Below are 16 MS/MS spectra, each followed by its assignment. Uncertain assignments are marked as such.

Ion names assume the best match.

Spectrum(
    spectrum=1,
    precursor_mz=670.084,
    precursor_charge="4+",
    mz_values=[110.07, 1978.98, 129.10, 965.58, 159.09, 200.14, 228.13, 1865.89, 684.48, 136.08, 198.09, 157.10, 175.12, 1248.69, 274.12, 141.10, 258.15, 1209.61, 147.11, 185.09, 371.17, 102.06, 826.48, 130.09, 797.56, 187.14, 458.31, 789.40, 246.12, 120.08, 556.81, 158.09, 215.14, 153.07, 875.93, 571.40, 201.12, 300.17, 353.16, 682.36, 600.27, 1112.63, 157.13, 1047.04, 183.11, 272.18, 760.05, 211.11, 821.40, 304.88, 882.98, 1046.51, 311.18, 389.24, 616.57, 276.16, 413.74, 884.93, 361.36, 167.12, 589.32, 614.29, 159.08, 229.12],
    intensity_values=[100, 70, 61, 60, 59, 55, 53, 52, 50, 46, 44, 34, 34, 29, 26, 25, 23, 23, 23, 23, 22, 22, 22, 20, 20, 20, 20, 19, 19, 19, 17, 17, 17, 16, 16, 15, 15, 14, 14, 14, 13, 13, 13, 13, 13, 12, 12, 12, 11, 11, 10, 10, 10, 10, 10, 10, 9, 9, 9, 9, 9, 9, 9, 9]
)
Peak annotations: y1+ +R at 175.12, y4+ +GLL at 458.31, y8+ at 826.48, y8++ at 413.74, y11+ +ERH at 1248.69, y12++ +D at 682.36, y15++ +SYH at 875.93, y16+ +D at 1865.89, y17+ +L at 1978.98, y19+++ +WL at 760.05, y21+++ +PS at 821.40, y1-NH3+ at 158.09, b3-H2O+ at 198.09, int. PSW-H2O at 353.16, int. PSW at 371.17, E immonium at 102.06, H immonium at 110.07, Y immonium at 136.08, W immonium at 159.09
Assignment: GSAPSWLLDSYHDERHPAAEGLLR - strong, 90%
Cleavages seen: 10 of 23
Protein match: Uncharacterized aromatic compound monooxygenase YhjG (yhjG, O07561)
Taxon: Bacillus subtilis

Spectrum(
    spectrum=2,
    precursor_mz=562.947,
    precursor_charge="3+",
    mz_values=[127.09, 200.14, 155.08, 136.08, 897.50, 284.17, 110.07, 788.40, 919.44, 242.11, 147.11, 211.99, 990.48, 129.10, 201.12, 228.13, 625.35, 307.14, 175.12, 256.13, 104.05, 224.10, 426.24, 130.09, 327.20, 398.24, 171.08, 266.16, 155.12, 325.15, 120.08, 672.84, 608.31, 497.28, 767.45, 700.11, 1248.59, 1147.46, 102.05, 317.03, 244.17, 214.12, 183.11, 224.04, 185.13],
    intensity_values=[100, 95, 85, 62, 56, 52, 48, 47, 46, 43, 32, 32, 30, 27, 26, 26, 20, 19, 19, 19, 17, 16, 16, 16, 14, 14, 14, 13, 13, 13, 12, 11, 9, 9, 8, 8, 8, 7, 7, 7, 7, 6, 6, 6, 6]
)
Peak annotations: y1+ +K at 147.11, y2+ +H at 284.17, y4+ +NV at 497.28, y5+ +Q at 625.35, y6+ +Y at 788.40, y7+ +M at 919.44, y8+ +A at 990.48, y12++ at 672.84, b2+ +GP at 155.08, b3+ +T at 256.13, y1-H2O+ at 129.10, y1-NH3+ at 130.09, y2-H2O+ at 266.16, y5-NH3+ at 608.31, b4-H2O+ at 325.15, a2+ at 127.09, a3+ at 228.13, int. SL-H2O at 183.11, int. LA at 185.13, int. SL at 201.12, int. NV at 214.12, int. SPG-H2O at 224.10, int. SPG at 242.11, int. PGSLA at 426.24, M immonium at 104.05, H immonium at 110.07, Y immonium at 136.08
Assignment: GPTSPGSLAMYQNVHK - very strong, 99%
Cleavages seen: 10 of 15
Protein match: Uncharacterized HTH-type transcriptional regulator YdgG (ydgG, P96705)
Taxon: Bacillus subtilis

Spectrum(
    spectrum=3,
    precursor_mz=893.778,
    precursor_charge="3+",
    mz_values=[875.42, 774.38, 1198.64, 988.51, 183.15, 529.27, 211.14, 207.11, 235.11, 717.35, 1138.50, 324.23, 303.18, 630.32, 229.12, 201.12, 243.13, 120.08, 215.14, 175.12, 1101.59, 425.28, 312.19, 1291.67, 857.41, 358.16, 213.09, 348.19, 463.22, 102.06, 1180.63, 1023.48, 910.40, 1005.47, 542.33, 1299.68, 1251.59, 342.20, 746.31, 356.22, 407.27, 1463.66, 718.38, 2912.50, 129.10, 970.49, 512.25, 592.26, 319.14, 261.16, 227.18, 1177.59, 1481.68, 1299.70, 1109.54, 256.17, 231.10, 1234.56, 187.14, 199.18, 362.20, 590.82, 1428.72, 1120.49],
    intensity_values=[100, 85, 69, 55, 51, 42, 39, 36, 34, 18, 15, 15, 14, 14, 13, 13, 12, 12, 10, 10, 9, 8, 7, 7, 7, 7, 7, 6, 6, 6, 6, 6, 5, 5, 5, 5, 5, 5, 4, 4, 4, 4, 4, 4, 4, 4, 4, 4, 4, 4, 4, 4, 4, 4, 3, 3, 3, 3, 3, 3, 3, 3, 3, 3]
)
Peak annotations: y1+ +R at 175.12, y3+ +GA at 303.18, y5+ +PE at 529.27, y6+ +T at 630.32, y7+ +S at 717.35, y8+ +G at 774.38, y9+ +T at 875.42, y10+ +L at 988.51, y11+ +I at 1101.59, y12+ +P at 1198.64, y13+ +T at 1299.70, y14+ +E at 1428.72, b2+ +SF at 235.11, b3+ +L at 348.19, b4+ +D at 463.22, b5+ +E at 592.26, b8+ +NGF at 910.40, b9+ +L at 1023.48, b10+ +D at 1138.50, b11+ +I at 1251.59, b13+ +ET at 1481.68, y5-NH3+ at 512.25, y9-H2O+ at 857.41, y10-H2O+ at 970.49, y12-H2O+ at 1180.63, y12-H2O++ at 590.82, b7-NH3+ at 746.31, b9-H2O+ at 1005.47, b10-H2O+ at 1120.49, b11-NH3+ at 1234.56, b13-H2O+ at 1463.66, a2+ at 207.11, int. PI-CO at 183.15, int. LT-CO at 187.14, int. IL-CO at 199.18, int. LD-CO at 201.12, int. PI at 211.14, int. ET-H2O at 213.09, int. LT at 215.14, int. IL at 227.18, int. LD at 229.12, int. ET at 231.10, int. IE at 243.13, int. FL at 261.16, int. TPI at 312.19, int. NGF at 319.14, int. PIL at 324.23, int. LDI at 342.20, int. LDE at 358.16, int. TPIL at 425.28, E immonium at 102.06, F immonium at 120.08
Assignment: SFLDENGFLDIETPILTGSTPEGAR - very strong, 99%
Cleavages seen: 19 of 24
Protein match: Aspartate--tRNA(Asp/Asn) ligase (aspS, O32038)
Taxon: Bacillus subtilis

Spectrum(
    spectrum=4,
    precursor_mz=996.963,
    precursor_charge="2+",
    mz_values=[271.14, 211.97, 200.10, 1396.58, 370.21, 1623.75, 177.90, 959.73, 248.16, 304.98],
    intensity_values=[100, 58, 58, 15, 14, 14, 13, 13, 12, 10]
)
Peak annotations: y2+ +TK at 248.16, y13+ at 1396.58, b2+ +AQ at 200.10, b3+ +A at 271.14, b4+ +V at 370.21
Assignment: AQAVAGVM[Oxidation]GGAESEVQEDTK - strong, 90%
Cleavages seen: 5 of 19
Protein match: Phenylalanine--tRNA ligase beta subunit (pheT, P17922)
Taxon: Bacillus subtilis

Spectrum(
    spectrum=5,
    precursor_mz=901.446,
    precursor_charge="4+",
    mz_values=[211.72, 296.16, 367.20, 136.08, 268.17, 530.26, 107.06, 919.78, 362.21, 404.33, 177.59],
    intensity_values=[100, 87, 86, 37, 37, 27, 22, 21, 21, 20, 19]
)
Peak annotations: b3+ +[Gln->pyro-Glu]-QLA at 296.16, b4+ +A at 367.20, b5+ +Y at 530.26, a3+ at 268.17, Y immonium at 136.08
Assignment: [Gln->pyro-Glu]-QLAAYMEASAVSGGHQVLKPADKQDMYPLSSAQK - weak, 60%

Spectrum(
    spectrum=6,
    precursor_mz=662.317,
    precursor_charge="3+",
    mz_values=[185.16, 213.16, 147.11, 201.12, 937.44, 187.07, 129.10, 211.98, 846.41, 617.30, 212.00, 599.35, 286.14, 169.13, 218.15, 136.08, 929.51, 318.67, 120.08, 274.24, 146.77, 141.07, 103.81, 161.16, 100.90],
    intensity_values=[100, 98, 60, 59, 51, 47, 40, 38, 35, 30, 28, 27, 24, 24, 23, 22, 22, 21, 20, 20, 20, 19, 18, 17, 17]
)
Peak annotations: y1+ +K at 147.11, y2+ +A at 218.15, y7+ at 846.41, y12++ at 617.30, b2+ +VL at 213.16, y1-H2O+ at 129.10, y2-NH3+ at 201.12, a2+ at 185.16, F immonium at 120.08
Assignment: VLMFC[+71.0371]SGTGTAEEQELAK - strong, 90%
Protein match: Uncharacterized protein YwjG (ywjG, P06629)
Taxon: Bacillus subtilis

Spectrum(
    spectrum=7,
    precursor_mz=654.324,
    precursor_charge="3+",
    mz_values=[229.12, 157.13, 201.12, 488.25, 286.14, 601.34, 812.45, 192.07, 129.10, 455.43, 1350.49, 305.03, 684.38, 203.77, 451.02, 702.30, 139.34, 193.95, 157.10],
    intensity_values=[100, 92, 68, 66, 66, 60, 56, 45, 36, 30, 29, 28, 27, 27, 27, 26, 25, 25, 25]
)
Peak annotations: y4+ at 488.25, y5+ +I at 601.34, b2+ +VE at 229.12, b3+ +G at 286.14, y6-CH4SO+ at 684.38, a2+ at 201.12, int. GV-CO at 129.10, int. GV at 157.10
Assignment: VEGVEGMAQALQM[Oxidation]IQQGR - weak, 40% or VEGVEGM[Oxidation]AQALQMIQQGR - very weak, 15%
Positional isomers that this scan does not fully resolve.

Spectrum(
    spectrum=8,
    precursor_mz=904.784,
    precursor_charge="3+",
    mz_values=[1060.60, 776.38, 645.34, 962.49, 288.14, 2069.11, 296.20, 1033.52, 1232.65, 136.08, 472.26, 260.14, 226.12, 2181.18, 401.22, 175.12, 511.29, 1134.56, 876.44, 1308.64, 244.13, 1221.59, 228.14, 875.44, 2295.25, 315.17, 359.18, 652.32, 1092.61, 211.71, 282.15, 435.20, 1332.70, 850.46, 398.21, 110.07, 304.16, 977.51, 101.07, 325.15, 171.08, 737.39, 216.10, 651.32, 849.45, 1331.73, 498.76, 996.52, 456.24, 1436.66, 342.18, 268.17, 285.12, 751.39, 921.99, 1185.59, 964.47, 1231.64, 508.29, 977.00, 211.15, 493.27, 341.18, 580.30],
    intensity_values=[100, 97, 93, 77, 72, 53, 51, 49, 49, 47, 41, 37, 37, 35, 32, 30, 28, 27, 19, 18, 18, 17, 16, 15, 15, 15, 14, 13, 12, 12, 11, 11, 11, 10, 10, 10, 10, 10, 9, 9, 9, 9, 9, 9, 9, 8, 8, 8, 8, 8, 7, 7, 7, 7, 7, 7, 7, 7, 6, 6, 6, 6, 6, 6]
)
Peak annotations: y1+ +R at 175.12, y2+ +E at 304.16, y3+ +M at 435.20, y5+ +PI at 645.34, y6+ +M at 776.38, y7+ +V at 875.44, y8+ +S at 962.49, y9+ +A at 1033.52, y10+ +T at 1134.56, y11+ +S at 1221.59, y12+ +S at 1308.64, y13+ +Q at 1436.66, b2+ +LC[+71.0371] at 288.14, b3+ +I at 401.22, b4+ +A at 472.26, b10-H2O+ at 996.52, a2+ at 260.14, int. PI at 211.15, int. QS at 216.10, int. VQ at 228.14, int. VQS at 315.17, int. MPI at 342.18, int. C[+71.0371]IA at 359.18, Q immonium at 101.07, Y immonium at 136.08
Assignment: LC[+71.0371]IAPTGSISYVQSSTASVMPIMER - strong, 90%
Protein match: Ribonucleoside-diphosphate reductase subunit alpha (nrdE, P50620)
Taxon: Bacillus subtilis

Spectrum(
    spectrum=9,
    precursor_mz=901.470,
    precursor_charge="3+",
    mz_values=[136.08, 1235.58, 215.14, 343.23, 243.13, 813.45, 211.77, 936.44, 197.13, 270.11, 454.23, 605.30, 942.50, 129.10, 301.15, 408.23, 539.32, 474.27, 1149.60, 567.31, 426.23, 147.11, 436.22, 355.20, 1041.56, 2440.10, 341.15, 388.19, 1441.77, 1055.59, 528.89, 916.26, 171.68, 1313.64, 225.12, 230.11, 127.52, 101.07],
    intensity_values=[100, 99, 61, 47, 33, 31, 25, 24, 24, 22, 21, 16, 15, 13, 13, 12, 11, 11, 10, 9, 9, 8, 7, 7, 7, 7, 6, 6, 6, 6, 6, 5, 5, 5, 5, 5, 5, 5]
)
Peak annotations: y1+ +K at 147.11, y3+ +PV at 343.23, y4+ +M at 474.27, y7+ +PEI at 813.45, y8+ +E at 942.50, y9+ +I at 1055.59, y11+ +EE at 1313.64, y12+ +K at 1441.77, y18++ at 1041.56, b2+ +EL at 243.13, y1-H2O+ at 129.10, b2-H2O+ at 225.12, b3-H2O+ at 388.19, a2+ at 215.14, int. PV at 197.13, int. QT at 230.11, int. TQA at 301.15, Q immonium at 101.07, Y immonium at 136.08
Assignment: ELYSQTQAILNKEEIEPEIMPVK - strong, 90%
Cleavages seen: 10 of 22
Protein match: Aspartate-semialdehyde dehydrogenase (asd, Q04797)
Taxon: Bacillus subtilis

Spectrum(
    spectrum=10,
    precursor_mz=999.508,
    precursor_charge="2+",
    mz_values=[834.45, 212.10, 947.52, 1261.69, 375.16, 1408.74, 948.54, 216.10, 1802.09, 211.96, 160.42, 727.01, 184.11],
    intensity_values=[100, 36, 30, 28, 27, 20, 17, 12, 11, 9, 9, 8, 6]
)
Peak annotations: y7+ at 834.45, y8+ +I at 947.52, y11+ +NTV at 1261.69, y12+ +F at 1408.74, b2+ +SQ at 216.10, int. PN-CO at 184.11, int. PN at 212.10, int. PNY at 375.16
Assignment: SQPNYFNTVIPFQSSLR - strong, 90%
Cleavages seen: 5 of 16
Protein match: Uncharacterized protein YojO (yojO, O31849)
Taxon: Bacillus subtilis

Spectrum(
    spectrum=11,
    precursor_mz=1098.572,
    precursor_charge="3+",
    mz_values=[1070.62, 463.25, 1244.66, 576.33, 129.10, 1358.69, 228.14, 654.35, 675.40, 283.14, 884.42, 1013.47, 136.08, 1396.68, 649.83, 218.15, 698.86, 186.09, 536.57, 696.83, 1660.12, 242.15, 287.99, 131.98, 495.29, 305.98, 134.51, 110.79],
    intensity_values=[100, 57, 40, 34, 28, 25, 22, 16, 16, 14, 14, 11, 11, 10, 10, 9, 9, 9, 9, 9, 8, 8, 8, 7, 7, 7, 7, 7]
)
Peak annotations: y2+ +AK at 218.15, y5+ +SGT at 463.25, y6+ +I at 576.33, y7+ +V at 675.40, y11+ at 1070.62, y12+ +C[+71.0371] at 1244.66, y13+ +N at 1358.69, b6+ at 654.35, b8+ +TE at 884.42, b9+ +E at 1013.47, b13+ at 1396.68, b13++ at 698.86, y1-H2O+ at 129.10, int. AN at 186.09, int. NL at 228.14, int. QL at 242.15, int. PGQIV at 495.29
Assignment: [-17.0265]-QVTDKVTEEGNLVQLANLNC[+71.0371]PGQIVISGTAK - strong, 90%
Protein match: Malonyl CoA-acyl carrier protein transacylase (fabD, P71019)
Taxon: Bacillus subtilis

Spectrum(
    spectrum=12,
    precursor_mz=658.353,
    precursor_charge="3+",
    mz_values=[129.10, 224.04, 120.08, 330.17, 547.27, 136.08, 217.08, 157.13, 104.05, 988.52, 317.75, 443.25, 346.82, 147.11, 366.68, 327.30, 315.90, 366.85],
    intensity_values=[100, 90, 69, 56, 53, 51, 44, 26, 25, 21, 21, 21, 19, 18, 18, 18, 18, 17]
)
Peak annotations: y1+ +K at 147.11, y5+ at 547.27, b2+ +TD at 217.08, b3+ +L at 330.17, b4+ +L at 443.25, y1-H2O+ at 129.10, M immonium at 104.05
Assignment: TDLLKPGMMVNLLGDEVK - strong, 90%
Cleavages seen: 5 of 17
Protein match: N5-carboxyaminoimidazole ribonucleotide synthase (purK, P12045)
Taxon: Bacillus subtilis

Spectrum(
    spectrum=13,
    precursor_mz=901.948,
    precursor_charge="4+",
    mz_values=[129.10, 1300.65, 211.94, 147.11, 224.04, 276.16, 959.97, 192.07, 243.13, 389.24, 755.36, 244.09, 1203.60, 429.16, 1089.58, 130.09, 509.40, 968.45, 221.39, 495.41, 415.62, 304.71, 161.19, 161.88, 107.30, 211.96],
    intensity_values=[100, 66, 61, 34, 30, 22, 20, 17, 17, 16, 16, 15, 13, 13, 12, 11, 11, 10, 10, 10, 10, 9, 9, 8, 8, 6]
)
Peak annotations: y1+ +K at 147.11, y2+ +E at 276.16, y3+ +L at 389.24, y10+ at 1203.60, y11+ +P at 1300.65, b16++ at 959.97, y1-H2O+ at 129.10, y1-NH3+ at 130.09, int. PDTD at 429.16
Assignment: KLNESHEELQMTHDLLKEEPDTDLQLELEK - weak, 60%

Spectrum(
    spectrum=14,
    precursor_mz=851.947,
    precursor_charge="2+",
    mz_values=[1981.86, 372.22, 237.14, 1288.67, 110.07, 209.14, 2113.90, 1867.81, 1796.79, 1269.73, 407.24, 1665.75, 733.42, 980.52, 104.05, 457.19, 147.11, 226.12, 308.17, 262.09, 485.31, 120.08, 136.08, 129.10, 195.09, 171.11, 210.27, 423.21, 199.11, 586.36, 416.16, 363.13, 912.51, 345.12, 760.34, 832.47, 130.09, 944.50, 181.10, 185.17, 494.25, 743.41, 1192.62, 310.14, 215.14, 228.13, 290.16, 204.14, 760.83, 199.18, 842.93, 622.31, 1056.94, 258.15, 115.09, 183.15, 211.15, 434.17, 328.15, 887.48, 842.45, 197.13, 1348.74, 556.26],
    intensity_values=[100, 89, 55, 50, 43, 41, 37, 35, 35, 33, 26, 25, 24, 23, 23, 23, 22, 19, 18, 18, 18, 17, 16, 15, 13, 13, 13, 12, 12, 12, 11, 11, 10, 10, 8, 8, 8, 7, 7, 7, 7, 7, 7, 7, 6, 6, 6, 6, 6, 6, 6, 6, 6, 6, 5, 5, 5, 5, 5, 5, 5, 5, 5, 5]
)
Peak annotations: y1+ +K at 147.11, y2+ +G at 204.14, y10+ at 912.51, y13+ +PFI at 1269.73, b2+ +M[Oxidation]N at 262.09, b3+ +T at 363.13, b4+ +A at 434.17, y1-H2O+ at 129.10, y1-NH3+ at 130.09, y3-NH3+ at 258.15, b3-H2O+ at 345.12, b4-H2O+ at 416.16, parent-H2O++ at 842.93, M immonium at 104.05, F immonium at 120.08
Assignment: M[Oxidation]NTAPFIAIEGPIGAGK - strong, 90%
Cleavages seen: 6 of 16
Protein match: Deoxyguanosine kinase (dgk, P37530)
Taxon: Bacillus subtilis

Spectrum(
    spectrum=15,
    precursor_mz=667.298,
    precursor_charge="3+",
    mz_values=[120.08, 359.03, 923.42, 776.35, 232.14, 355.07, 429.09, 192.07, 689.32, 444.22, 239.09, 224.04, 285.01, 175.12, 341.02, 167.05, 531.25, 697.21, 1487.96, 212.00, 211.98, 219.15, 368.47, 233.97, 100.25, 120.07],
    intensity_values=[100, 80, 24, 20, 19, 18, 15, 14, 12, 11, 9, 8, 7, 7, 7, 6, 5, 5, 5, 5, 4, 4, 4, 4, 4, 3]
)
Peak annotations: y1+ +R at 175.12, y2+ +G at 232.14, y4+ +PD at 444.22, y5+ +S at 531.25, y7+ +GT at 689.32, y8+ +S at 776.35, y9+ +F at 923.42, F immonium at 120.08
Assignment: QQMEEQGFVFSGTSPDGR - strong, 90%
Cleavages seen: 7 of 17
Protein match: CTP synthase (pyrG, P13242)
Taxon: Bacillus subtilis

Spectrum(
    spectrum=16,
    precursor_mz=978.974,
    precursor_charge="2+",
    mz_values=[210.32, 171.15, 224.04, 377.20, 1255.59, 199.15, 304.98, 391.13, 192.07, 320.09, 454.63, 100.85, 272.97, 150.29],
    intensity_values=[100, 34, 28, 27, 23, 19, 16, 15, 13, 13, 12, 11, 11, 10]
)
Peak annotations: y3+ +TEK at 377.20, y10+ at 1255.59, b2+ +VV at 199.15, a2+ at 171.15, int. GDM[Oxidation]A at 391.13
Assignment: VVGDM[Oxidation]ALYM[Oxidation]VQNNLTEK - weak, 60%

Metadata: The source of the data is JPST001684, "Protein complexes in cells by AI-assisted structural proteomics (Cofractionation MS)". The sample was prepared from Bacillus subtilis subsp. subtilis str. 168. The proteins underwent trypsin digestion. Spectra were acquired on Q Exactive.